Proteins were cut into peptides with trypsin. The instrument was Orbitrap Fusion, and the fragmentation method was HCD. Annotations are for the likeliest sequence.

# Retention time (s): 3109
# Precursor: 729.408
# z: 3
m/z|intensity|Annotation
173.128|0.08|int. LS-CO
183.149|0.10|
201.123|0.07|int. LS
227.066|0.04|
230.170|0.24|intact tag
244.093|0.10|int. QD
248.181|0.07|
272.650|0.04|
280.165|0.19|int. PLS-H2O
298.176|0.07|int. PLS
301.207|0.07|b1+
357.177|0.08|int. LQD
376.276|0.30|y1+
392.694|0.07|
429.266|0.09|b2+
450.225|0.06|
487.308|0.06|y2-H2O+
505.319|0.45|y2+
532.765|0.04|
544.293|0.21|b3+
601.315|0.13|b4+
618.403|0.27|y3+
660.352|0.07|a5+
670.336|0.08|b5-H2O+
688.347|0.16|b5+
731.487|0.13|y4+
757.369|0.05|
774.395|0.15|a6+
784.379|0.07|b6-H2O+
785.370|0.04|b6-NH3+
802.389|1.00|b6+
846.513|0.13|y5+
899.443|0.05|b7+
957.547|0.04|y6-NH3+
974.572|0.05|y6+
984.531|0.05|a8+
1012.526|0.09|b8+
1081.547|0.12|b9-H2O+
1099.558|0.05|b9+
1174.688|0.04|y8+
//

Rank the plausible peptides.
[TMT6plex]-AQDGSNPLSLQDLIEK[TMT6plex], probability 0.99

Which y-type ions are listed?
y1, y2, y3, y4, y5, y6 and y8.